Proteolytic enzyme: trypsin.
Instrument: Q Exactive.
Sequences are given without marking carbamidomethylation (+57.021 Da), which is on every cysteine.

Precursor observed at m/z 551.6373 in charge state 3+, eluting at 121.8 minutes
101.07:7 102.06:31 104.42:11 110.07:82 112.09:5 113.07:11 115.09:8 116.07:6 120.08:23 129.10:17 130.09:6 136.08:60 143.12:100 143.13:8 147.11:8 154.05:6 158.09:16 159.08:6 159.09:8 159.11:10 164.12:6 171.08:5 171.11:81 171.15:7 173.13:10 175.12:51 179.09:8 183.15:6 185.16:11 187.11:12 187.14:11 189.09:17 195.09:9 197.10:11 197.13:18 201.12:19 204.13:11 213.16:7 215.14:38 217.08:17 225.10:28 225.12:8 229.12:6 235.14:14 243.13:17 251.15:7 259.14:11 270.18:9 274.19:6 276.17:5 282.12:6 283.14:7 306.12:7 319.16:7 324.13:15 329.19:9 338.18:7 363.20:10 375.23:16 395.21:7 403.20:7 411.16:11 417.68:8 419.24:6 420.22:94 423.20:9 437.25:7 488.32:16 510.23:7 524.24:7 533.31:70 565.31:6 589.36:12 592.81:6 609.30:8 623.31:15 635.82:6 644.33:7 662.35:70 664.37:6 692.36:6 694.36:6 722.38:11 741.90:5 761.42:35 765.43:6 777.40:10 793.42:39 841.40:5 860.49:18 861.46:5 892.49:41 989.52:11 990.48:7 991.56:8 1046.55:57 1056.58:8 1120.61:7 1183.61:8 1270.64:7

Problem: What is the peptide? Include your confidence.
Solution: VAVLSHGEVVELGSTR
Conf.: 0.99

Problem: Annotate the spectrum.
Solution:
- 175.12: y1
- 276.17: y2
- 363.20: y3
- 420.22: y4
- 533.31: y5
- 662.35: y6
- 761.42: y7
- 860.49: y8
- 989.52: y9
- 1046.55: y10
- 1183.61: y11
- 1270.64: y12
- 635.82: y12 2+
- 692.36: y13 2+
- 741.90: y14 2+
- 171.11: b2
- 270.18: b3
- 664.37: b7
- 793.42: b8
- 892.49: b9
- 991.56: b10
- 1120.61: b11
- 158.09: y1-NH3
- 259.14: y2-NH3
- 403.20: y4-NH3
- 644.33: y6-H2O
- 143.12: a2
- 765.43: a8
- 171.08: internal ST-H2O
- 173.13: internal LS-CO
- 185.16: internal VL-CO
- 189.09: internal ST
- 195.09: internal HG
- 197.10: internal SH-CO
- 201.12: internal LS
- 213.16: internal VL
- 215.14: internal EL-CO
- 225.10: internal SH
- 229.12: internal EV
- 243.13: internal EL
- 282.12: internal SHG
- 306.12: internal HGE-H2O
- 324.13: internal HGE
- 338.18: internal LSH
- 395.21: internal LSHG
- 411.16: internal SHGE
- 423.20: internal HGEV
- 437.25: internal VLSH
- 102.06: immonium E
- 110.07: immonium H
- 112.09: immonium R-NH3

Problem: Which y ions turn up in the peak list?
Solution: y1, y2, y3, y4, y5, y6, y7, y8, y9, y10, y11, y12, y13 and y14.